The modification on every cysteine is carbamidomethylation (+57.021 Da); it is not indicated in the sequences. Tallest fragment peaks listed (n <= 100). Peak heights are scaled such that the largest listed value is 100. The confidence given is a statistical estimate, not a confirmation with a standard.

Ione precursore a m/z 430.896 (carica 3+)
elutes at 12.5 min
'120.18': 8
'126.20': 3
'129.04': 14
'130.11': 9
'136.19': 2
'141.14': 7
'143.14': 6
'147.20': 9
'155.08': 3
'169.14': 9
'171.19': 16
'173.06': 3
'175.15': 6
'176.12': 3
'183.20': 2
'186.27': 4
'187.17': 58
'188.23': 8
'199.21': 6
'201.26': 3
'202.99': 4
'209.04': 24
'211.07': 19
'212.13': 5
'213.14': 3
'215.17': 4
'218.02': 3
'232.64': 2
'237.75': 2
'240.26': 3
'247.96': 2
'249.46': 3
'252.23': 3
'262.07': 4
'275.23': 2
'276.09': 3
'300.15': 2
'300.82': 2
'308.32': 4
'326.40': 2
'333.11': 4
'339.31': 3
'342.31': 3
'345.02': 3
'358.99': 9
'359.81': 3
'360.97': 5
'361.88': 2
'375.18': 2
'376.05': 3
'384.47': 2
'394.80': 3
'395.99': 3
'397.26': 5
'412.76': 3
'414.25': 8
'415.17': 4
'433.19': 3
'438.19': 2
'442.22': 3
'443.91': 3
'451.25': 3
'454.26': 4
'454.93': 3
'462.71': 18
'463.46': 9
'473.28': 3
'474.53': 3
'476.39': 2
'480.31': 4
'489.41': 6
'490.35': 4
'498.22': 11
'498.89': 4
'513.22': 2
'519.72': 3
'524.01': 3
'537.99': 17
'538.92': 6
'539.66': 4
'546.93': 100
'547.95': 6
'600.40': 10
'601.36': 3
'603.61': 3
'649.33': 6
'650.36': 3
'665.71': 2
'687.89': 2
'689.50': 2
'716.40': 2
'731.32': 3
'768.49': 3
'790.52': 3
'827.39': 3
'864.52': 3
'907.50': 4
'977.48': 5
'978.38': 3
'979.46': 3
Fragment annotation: 147.20 -> y(1) +K | 215.17 -> b(2) +VD | 129.04 -> y(1)-H2O | 187.17 -> a(2) | 120.18 -> imm. F
Matches:
* VDPALGEFPFAK (95%)
Modified residues: none
Elemental formula: C62H91N13O17
Monoisotopic mass: 1289.6656 Da
Bonds covered: 2 of 11
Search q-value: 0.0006
Source protein: Zinc finger CCHC domain-containing protein 9 (ZCCHC9, Q8N567)
Precursor neutral mass: 1289.666 Da
Order taken from the database: V1-D2, P3-A11

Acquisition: Sample origin: Homo sapiens. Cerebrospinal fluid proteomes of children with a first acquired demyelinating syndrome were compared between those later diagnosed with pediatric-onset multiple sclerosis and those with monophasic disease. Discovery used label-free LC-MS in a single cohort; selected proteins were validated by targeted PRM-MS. Sample conditions: material: cerebrospinal fluid; time: first demyelinating attack. Proteins were proteolysed with trypsin. The spectra were recorded on Orbitrap Fusion. Fragment m/z values are accurate only to about 0.5.